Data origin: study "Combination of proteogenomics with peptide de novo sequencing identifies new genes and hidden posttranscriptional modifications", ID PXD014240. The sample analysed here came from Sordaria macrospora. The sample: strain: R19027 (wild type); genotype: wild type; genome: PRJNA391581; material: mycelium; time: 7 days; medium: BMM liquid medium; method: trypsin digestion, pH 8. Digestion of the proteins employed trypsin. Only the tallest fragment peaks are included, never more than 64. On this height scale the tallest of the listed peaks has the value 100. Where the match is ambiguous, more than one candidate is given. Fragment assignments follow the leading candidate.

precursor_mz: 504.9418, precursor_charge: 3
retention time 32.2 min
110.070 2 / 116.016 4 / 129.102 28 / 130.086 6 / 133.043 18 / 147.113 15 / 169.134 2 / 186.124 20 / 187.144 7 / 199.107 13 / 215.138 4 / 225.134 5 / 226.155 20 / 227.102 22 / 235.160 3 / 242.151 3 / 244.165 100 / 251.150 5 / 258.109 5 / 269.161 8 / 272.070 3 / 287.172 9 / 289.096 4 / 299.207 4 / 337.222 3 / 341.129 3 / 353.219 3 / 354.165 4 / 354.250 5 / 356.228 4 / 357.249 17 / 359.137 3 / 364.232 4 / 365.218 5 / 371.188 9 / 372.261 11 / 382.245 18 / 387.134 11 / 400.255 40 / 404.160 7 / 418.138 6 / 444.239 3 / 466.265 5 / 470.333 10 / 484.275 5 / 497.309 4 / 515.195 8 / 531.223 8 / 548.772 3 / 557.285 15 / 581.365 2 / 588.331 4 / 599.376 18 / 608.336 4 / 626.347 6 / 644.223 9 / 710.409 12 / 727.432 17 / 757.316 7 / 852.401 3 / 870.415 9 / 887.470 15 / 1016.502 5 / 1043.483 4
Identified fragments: 129.102 = y1-H2O | 130.086 = y1-NH3 | 133.043 = immonium C(cam) | 147.113 = y1 | 186.124 = b2 | 187.144 = int TI-CO | 199.107 = int PE-CO | 215.138 = int TI | 226.155 = y2-H2O | 227.102 = int PE | 244.165 = y2 | 258.109 = int QE | 269.161 = b3-H2O | 287.172 = b3 | 289.096 = int C[Carbamidomethyl]Q | 357.249 = y3 | 372.261 = a4 | 382.245 = b4-H2O | 387.134 = int PEC[Carbamidomethyl] | 400.255 = b4 | 418.138 = int EC[Carbamidomethyl]Q | 444.239 = y7++ | 470.333 = y4 | 484.275 = int QELL | 497.309 = b5 | 515.195 = int PEC[Carbamidomethyl]Q | 531.223 = int C[Carbamidomethyl]QEL | 548.772 = y9-NH3++ | 557.285 = y9++ | 581.365 = y5-H2O | 599.376 = y5 | 608.336 = b6-H2O | 626.347 = b6 | 710.409 = y6-NH3 | 727.432 = y6 | 757.316 = int PEC[Carbamidomethyl]QEL | 887.470 = y7 | 1016.502 = y8 | 1043.483 = b9
Best hit: GKTIPEC[Carbamidomethyl]QELLPK
Probability correct: 99%
Other possibilities: none found
Modified residues: carbamidomethylation on C7; Precursor mass error: +1.2 ppm; Protein match: Citrate synthase (SMACR_02401, A0A8S8ZFM5); Organism: Sordaria macrospora; Precursor neutral mass: 1511.804 Da